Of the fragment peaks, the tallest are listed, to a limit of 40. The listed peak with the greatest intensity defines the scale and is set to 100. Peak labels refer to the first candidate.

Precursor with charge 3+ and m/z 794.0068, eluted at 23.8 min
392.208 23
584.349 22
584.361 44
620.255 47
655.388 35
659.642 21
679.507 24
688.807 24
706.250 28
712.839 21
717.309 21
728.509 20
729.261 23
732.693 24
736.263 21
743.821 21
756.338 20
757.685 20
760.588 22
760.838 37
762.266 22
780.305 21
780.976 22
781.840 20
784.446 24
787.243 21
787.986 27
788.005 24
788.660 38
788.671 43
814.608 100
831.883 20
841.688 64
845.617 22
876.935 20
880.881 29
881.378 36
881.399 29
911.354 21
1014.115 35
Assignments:
ion	m/z
y6	584.349
y7 +A	655.388
y18^2	880.881
b5	620.255
b6 +P	717.309
b12^2	706.250
y18-H3PO4^2	831.883
prec-H2O^3	788.005
y18^2+i	881.378
Call: QRS(+79.97)PAPGS(+79.97)PDEEGGAEAPAAGIR
Chance of being right: 0.90
Close rivals: n/a
Mods: phosphorylation on S3 and phosphorylation on S8
Theoretical neutral mass: 2378.9893 Da
Precursor mass error: +3.9 ppm
Matched intensity: 23%
Backbone bonds with an ion: 5 of 22
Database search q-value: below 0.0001
Source protein: Synemin (SYNM, O15061)
Protein positions: 1042-1064
Taxon: Homo sapiens
Stretches of unproven order: Q1-A5, G7-E12, G13-E16, P18-R23

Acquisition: Sample source (organism): Homo sapiens. Proteins were cut into peptides with trypsin.